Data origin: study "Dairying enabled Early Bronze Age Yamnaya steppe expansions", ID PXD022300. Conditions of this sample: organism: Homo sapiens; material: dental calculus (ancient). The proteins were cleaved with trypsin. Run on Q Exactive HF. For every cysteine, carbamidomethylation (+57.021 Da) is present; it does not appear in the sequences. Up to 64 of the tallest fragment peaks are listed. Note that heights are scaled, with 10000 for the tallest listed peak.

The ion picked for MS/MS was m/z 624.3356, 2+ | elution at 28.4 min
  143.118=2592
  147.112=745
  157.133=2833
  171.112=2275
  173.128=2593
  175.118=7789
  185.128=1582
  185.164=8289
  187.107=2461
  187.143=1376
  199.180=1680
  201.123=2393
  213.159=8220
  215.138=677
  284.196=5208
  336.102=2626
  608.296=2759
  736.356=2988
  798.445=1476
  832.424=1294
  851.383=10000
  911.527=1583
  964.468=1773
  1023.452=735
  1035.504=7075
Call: VLAIDQGTTSSR
ID confidence: tentative
Alternatives: VIALDQGTTSSR (tentative)
Fragment matches (top candidate): 157.133 [int. LA-CO]; 175.118 [y1]; 185.128 [int. LA]; 185.164 [a2]; 213.159 [b2]; 284.196 [b3]; 608.296 [y6]; 736.356 [y7]; 851.383 [y8]; 964.468 [y9]; 1035.504 [y10]